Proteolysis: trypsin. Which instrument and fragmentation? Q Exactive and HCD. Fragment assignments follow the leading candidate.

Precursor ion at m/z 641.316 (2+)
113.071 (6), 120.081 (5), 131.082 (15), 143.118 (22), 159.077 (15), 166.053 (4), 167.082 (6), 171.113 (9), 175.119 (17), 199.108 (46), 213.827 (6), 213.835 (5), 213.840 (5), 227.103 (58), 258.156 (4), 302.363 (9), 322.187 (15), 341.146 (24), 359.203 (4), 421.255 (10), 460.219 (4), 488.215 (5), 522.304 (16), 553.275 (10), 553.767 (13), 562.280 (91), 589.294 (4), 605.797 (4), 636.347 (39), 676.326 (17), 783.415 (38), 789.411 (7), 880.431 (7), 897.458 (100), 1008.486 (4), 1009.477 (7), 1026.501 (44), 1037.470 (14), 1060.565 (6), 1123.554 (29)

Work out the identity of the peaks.
y1 = 175.119, y2 = 322.187, y3 = 421.255, y4 = 522.304, y5 = 636.347, y6 = 783.415, y7 = 897.458, y8 = 1026.501, y9 = 1123.554, y9²⁺ = 562.280, y10²⁺ = 605.797, b2 = 159.077, y7-NH3 = 880.431, y8-H2O = 1008.486, y8-NH3 = 1009.477, y9-H2O²⁺ = 553.275, y9-NH3²⁺ = 553.767, a2 = 131.082, internal PE-CO = 199.108, internal PE = 227.103, internal PEN = 341.146, internal PENF = 488.215, imm(F) = 120.081

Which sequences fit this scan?
ASPENFNTVFR (confident, 99%)

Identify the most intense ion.
The signal at m/z 897.458 is annotated y7: the last 7 residues (NFNTVFR), charge 1+.

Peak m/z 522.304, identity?
Peak at m/z 522.304, assigned y4: the last 4 residues (TVFR), charge 1+.

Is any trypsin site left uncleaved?
Missed sites: 0.

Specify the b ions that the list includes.
b2.